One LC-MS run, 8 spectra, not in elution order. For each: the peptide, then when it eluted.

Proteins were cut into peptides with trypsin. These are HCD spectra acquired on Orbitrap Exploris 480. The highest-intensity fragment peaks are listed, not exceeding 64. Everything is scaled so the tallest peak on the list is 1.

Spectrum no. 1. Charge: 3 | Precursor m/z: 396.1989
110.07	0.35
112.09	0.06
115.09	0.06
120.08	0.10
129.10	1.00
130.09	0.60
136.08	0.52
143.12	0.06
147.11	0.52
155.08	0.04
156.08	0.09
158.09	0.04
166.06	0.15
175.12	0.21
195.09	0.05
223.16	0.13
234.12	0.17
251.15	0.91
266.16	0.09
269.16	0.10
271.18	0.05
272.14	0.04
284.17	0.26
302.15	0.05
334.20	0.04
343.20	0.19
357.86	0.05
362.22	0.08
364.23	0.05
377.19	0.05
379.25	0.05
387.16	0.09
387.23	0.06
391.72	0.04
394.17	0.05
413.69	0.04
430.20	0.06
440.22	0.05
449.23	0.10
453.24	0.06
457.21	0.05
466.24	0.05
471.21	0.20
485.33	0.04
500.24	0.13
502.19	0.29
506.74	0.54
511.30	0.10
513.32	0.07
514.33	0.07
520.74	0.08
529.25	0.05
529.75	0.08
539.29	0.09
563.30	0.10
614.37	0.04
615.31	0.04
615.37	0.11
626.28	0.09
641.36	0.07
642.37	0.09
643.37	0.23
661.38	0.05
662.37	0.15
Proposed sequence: DDRDERPGVK - 0.98
Peaks accounted for: 112.09 -> imm(R-17), 129.10 -> y1-18, 130.09 -> y1-17, 147.11 -> y1, 334.20 -> y6-18^2, 343.20 -> y6^2, 357.86 -> y9^3, 387.16 -> b3, 394.17 -> b6^2, 440.22 -> int ERPG, 471.21 -> b8^2, 502.19 -> b4, 520.74 -> b9^2
Elution time: 32.1 minutes

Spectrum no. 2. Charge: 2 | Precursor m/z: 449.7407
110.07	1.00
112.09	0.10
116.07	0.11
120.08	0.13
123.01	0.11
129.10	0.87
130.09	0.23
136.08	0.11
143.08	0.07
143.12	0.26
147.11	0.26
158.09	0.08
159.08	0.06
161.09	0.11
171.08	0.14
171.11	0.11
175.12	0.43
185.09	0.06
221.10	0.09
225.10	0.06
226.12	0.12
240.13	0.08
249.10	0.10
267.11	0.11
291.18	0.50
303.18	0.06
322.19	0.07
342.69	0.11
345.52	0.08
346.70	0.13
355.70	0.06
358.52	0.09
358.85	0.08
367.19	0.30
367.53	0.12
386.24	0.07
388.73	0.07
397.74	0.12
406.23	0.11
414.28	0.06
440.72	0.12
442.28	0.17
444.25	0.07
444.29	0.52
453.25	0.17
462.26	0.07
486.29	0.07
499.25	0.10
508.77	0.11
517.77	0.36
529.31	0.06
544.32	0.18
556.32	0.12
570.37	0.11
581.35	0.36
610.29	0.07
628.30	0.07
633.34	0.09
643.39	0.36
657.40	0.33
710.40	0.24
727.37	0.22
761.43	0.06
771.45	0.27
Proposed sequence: STEHGVIR - 0.99
Peaks accounted for: 110.07 -> imm(H), 112.09 -> imm(R-17), 158.09 -> y1-17, 161.09 -> a2, 171.08 -> b2-18, 175.12 -> y1, 291.18 -> y5^2, 346.70 -> y6-18^2, 355.70 -> y6^2, 406.23 -> y7^2, 444.29 -> y4, 581.35 -> y5, 710.40 -> y6
Elution time: 30.1 minutes

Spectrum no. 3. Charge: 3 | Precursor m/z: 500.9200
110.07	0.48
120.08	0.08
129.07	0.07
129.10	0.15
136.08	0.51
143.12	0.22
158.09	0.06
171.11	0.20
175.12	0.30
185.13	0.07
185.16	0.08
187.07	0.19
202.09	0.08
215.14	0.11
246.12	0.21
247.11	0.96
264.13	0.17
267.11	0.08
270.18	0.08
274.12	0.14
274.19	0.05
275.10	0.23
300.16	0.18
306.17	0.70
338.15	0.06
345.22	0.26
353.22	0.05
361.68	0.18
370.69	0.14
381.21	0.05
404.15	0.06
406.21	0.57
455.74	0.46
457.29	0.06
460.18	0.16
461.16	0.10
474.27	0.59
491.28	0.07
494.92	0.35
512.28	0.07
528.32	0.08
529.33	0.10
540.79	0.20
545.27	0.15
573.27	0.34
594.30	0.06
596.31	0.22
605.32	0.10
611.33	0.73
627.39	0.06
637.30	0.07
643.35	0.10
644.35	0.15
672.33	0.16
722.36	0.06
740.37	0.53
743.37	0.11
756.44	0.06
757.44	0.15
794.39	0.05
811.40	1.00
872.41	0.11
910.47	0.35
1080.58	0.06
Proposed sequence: QYEGLVAEHEAVR - 0.99
Peaks accounted for: 110.07 -> imm(H), 136.08 -> imm(Y), 143.12 -> int GL-28, 158.09 -> y1-17, 171.11 -> int GL, 175.12 -> y1, 187.07 -> int EG, 264.13 -> a2, 267.11 -> int EH, 270.18 -> int GLV, 274.12 -> b2-18, 274.19 -> y2, 275.10 -> b2-17, 300.16 -> int EGL, 306.17 -> y5^2, 338.15 -> int AEH, 345.22 -> y3, 361.68 -> y6-18^2, 370.69 -> y6^2, 404.15 -> b3-17, 406.21 -> y7^2, 455.74 -> y8^2, 460.18 -> b4-18, 461.16 -> b4-17, 474.27 -> y4, 494.92 -> parent-18^3, 512.28 -> y9^2, 540.79 -> y10^2, 573.27 -> b5-18, 594.30 -> y5-17, 596.31 -> y11-18^2, 605.32 -> y11^2, 611.33 -> y5, 672.33 -> b6-18, 722.36 -> y6-18, 740.37 -> y6, 743.37 -> b7-18, 794.39 -> y7-17, 811.40 -> y7, 872.41 -> b8-18, 910.47 -> y8, 1080.58 -> y10
Elution time: 46.9 minutes

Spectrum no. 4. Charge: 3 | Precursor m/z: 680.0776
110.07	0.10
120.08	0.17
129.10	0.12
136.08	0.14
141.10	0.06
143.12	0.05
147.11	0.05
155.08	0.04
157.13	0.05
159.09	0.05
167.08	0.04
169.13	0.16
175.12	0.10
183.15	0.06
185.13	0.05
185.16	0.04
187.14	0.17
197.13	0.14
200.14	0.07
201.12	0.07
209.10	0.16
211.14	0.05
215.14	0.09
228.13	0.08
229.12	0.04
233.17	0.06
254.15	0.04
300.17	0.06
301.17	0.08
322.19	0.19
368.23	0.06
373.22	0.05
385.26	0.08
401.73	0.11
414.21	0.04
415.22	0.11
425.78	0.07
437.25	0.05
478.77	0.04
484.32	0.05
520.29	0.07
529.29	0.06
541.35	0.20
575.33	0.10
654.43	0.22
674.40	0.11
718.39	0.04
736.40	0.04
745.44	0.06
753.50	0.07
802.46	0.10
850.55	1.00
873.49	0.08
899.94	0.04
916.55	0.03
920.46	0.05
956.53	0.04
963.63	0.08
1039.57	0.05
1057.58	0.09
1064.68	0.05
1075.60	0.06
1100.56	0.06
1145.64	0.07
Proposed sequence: AHLPGVVAGATTLPVIGVPIR - 0.99
Peaks accounted for: 110.07 -> imm(H), 155.08 -> int PG, 169.13 -> int PV-28, 175.12 -> y1, 183.15 -> int LP-28, 187.14 -> int TL-28, 197.13 -> int PV, 209.10 -> b2, 211.14 -> int LP, 215.14 -> int TL, 228.13 -> int VAG, 254.15 -> int PGV, 322.19 -> b3, 368.23 -> y3-17, 373.22 -> b8^2, 385.26 -> y3, 401.73 -> b9^2, 425.78 -> y8^2, 437.25 -> b10^2, 478.77 -> b11-18^2, 484.32 -> y4, 529.29 -> b12-18^2, 541.35 -> y5, 575.33 -> b6, 654.43 -> y6, 674.40 -> b7, 745.44 -> b8, 753.50 -> y7, 802.46 -> b9, 850.55 -> y8, 873.49 -> b10, 956.53 -> b11-18, 963.63 -> y9, 1057.58 -> b12-18, 1064.68 -> y10, 1075.60 -> b12
Elution time: 69.9 minutes

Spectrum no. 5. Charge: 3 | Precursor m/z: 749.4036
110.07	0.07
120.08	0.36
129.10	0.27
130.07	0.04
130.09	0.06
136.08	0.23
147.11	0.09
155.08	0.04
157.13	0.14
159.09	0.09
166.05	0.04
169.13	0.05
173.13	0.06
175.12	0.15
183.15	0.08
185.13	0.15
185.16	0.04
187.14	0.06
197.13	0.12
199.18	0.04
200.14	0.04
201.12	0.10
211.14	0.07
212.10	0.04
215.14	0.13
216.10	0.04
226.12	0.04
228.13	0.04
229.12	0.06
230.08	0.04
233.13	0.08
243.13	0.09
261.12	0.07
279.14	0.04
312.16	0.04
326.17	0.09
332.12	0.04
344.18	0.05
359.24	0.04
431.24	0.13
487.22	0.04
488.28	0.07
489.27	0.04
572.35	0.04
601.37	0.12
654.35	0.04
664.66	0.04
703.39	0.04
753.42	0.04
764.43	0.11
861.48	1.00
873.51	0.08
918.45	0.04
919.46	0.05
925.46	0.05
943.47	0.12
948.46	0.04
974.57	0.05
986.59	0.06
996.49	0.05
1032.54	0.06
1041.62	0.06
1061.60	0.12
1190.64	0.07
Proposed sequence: ITEIGGTVGDIESLPYLEAIR - 0.99
Peaks accounted for: 136.08 -> imm(Y), 157.13 -> int AI-28, 173.13 -> int TV-28, 175.12 -> y1, 183.15 -> int LP-28, 185.13 -> int AI, 187.14 -> a2, 197.13 -> b2-18, 201.12 -> int TV, 211.14 -> int LP, 215.14 -> b2, 216.10 -> int GGT, 228.13 -> int IGG, 229.12 -> int DI, 233.13 -> int PY-28, 243.13 -> int EI, 261.12 -> int PY, 326.17 -> b3-18, 344.18 -> b3, 359.24 -> y3, 431.24 -> y7^2, 488.28 -> y4, 601.37 -> y5, 654.35 -> b7-18, 753.42 -> b8-18, 764.43 -> y6, 861.48 -> y7, 925.46 -> b10-18, 943.47 -> b10, 974.57 -> y8, 1061.60 -> y9, 1190.64 -> y10
Elution time: 73.3 minutes

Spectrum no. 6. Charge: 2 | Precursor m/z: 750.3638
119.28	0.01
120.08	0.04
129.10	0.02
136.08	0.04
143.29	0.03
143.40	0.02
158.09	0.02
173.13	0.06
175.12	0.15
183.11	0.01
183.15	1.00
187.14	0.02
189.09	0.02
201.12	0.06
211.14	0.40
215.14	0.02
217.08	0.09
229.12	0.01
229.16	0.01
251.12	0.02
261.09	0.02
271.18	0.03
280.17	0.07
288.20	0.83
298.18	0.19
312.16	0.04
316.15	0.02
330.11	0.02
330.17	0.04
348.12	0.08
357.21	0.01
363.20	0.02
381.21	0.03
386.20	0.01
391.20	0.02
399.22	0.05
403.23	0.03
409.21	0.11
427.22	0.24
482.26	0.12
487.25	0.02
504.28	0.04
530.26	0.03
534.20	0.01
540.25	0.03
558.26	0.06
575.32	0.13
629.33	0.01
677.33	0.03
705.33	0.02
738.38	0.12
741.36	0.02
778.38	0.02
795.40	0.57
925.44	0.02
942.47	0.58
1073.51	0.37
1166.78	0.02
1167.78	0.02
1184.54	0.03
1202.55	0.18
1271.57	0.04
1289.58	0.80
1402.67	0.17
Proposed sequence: PLSEMFGYATDLR - 0.99
Peaks accounted for: 120.08 -> imm(F), 136.08 -> imm(Y), 158.09 -> y1-17, 173.13 -> int LS-28, 175.12 -> y1, 183.11 -> int LS-18, 183.15 -> a2, 189.09 -> int SE-28, 201.12 -> int LS, 211.14 -> b2, 217.08 -> int SE, 229.12 -> int DL, 261.09 -> int EM, 271.18 -> y2-17, 280.17 -> b3-18, 288.20 -> y2, 298.18 -> b3, 312.16 -> int LSE-18, 330.11 -> int SEM-18, 330.17 -> int LSE, 348.12 -> int SEM, 386.20 -> y3-17, 399.22 -> a4, 403.23 -> y3, 409.21 -> b4-18, 427.22 -> b4, 487.25 -> y4-17, 504.28 -> y4, 530.26 -> a5, 540.25 -> b5-18, 558.26 -> b5, 575.32 -> y5, 677.33 -> a6, 705.33 -> b6, 738.38 -> y6, 741.36 -> parent-18^2, 778.38 -> y7-17, 795.40 -> y7, 925.44 -> y8-17, 942.47 -> y8, 1073.51 -> y9, 1184.54 -> y10-18, 1202.55 -> y10, 1271.57 -> y11-18, 1289.58 -> y11, 1402.67 -> y12
Elution time: 75.4 minutes

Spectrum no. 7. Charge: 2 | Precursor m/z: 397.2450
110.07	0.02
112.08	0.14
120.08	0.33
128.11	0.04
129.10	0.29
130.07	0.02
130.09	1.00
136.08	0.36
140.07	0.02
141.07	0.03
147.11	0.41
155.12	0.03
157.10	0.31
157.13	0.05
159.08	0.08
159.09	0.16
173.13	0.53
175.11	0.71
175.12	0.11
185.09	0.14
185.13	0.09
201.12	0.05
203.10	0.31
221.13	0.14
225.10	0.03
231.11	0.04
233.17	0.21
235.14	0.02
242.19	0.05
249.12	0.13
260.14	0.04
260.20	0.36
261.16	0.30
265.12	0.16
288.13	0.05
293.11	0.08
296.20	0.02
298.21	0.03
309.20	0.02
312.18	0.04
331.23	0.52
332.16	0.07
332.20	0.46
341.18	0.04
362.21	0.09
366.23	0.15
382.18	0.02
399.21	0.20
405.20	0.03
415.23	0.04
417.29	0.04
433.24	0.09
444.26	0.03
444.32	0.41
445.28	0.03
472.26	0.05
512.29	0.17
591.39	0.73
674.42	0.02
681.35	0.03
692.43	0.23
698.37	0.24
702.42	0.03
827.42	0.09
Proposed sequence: TTFIALK - 0.99
Peaks accounted for: 120.08 -> imm(F), 129.10 -> y1-18, 130.09 -> y1-17, 147.11 -> y1, 157.13 -> int IA-28, 175.11 -> a2, 185.09 -> b2-18, 185.13 -> int IA, 203.10 -> b2, 221.13 -> int TF-28, 231.11 -> int TF-18, 233.17 -> int FI-28, 242.19 -> y2-18, 249.12 -> int TF, 260.20 -> y2, 261.16 -> int FI, 296.20 -> y5^2, 298.21 -> int IAL, 331.23 -> y3, 332.16 -> b3-18, 332.20 -> int FIA, 362.21 -> int TFI, 433.24 -> int TFIA, 444.32 -> y4, 445.28 -> int FIAL, 591.39 -> y5, 674.42 -> y6-18, 692.43 -> y6
Elution time: 55.3 minutes

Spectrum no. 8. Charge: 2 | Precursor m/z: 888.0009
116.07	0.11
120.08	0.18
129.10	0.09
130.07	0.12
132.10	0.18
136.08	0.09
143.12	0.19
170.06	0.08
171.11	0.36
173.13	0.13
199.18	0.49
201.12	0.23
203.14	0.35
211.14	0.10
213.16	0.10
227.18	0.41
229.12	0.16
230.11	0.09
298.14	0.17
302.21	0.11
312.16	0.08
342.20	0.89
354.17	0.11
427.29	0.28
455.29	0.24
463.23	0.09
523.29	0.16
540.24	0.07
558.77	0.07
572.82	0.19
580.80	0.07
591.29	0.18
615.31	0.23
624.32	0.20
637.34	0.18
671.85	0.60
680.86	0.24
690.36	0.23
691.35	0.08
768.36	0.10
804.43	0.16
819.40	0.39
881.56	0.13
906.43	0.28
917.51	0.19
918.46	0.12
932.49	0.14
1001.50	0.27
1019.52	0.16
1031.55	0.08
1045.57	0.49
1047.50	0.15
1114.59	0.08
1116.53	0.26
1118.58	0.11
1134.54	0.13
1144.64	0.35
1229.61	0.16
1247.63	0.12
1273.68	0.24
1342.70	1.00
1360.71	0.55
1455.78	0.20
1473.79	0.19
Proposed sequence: LLDIPDHLQVESIVAL - 0.99
Peaks accounted for: 132.10 -> y1, 143.12 -> int VA-28, 171.11 -> int VA, 173.13 -> int SI-28, 199.18 -> a2, 201.12 -> int SI, 203.14 -> y2, 211.14 -> int IP, 213.16 -> int IV, 227.18 -> b2, 229.12 -> int LD, 302.21 -> y3, 342.20 -> b3, 427.29 -> a4, 455.29 -> b4, 463.23 -> int IPDH, 523.29 -> b9^2, 572.82 -> b10^2, 591.29 -> int PDHLQ, 637.34 -> b11^2, 671.85 -> b12-18^2, 680.86 -> b12^2, 690.36 -> int PDHLQV, 804.43 -> b7, 917.51 -> b8, 1045.57 -> b9, 1144.64 -> b10, 1273.68 -> b11, 1342.70 -> b12-18, 1360.71 -> b12, 1455.78 -> b13-18, 1473.79 -> b13
Elution time: 75.2 minutes